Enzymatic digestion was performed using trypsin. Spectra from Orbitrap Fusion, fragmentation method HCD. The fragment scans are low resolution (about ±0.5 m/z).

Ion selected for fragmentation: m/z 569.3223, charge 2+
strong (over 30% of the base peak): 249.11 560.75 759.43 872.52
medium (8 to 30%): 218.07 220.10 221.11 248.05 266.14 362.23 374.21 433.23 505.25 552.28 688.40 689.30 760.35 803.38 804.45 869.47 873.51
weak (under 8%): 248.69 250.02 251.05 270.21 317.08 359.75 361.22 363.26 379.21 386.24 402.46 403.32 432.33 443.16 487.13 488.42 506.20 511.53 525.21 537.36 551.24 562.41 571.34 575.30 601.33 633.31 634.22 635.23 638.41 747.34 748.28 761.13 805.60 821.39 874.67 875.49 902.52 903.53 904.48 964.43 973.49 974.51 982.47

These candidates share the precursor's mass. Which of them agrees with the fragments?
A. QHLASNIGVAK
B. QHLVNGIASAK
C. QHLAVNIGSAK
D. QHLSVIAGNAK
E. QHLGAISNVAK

Choice A (QHLASNIGVAK).

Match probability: 99%
Explained peaks: y2 218.07; y4 374.21; y6 601.33; y7 688.40; y8 759.43; y9 872.52; y10++ 505.25; b2 266.14; b3 379.21; b5 537.36; b8 821.39; b2-H2O 248.05; b2-NH3 249.11; b3-H2O 361.22; b3-NH3 362.23; b4-H2O 432.33; b4-NH3 433.23; b6-H2O 633.31; b6-NH3 634.22; b7-NH3 747.34; b8-H2O 803.38; b9-H2O 902.52; b10-H2O 973.49; prec-H2O++ 560.75; b3-NH3 isotope 363.26; b6-NH3 isotope 635.23; y7 isotope 689.30; b7-NH3 isotope 748.28; y8 isotope 760.35; y9 isotope 873.51